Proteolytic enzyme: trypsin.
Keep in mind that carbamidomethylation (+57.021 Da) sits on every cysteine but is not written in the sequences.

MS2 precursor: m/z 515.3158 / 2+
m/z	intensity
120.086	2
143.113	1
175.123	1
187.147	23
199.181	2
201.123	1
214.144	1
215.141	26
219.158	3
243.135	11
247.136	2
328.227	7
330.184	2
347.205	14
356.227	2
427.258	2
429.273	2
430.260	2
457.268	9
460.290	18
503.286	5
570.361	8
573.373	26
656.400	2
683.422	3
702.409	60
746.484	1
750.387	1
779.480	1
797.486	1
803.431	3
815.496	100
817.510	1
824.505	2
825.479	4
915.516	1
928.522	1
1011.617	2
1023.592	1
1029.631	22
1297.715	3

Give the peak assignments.
175.123 y1, 347.205 y3, 460.290 y4, 573.373 y5, 702.409 y6, 815.496 y7, 215.141 b2, 328.227 b3, 457.268 b4, 570.361 b5, 683.422 b6, 330.184 y3-NH3, 797.486 y7-H2O, 187.147 a2, 429.273 a4, 1029.631 p, 243.135 int. IE, 427.258 int. EILA

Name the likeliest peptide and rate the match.
TLIEILATR, near certain, 99%

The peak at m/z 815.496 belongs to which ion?
The annotation at m/z 815.496 is y7, which stands for the last 7 residues (IEILATR), charge 1+.